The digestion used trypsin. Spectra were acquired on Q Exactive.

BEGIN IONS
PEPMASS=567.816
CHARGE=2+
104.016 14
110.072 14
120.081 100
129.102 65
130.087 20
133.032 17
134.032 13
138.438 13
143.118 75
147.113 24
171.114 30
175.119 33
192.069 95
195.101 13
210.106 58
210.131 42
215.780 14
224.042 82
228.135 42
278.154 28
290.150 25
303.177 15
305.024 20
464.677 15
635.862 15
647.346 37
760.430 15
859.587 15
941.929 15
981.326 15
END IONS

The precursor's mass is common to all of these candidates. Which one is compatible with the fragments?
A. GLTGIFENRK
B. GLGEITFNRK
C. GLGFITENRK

Answer: C

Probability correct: 99%
Annotation:
120.081,F immonium
143.118,a2
129.102,y1-H2O
228.135,b3
647.346,y5
171.114,b2
147.113,y1
130.087,y1-NH3
760.430,y6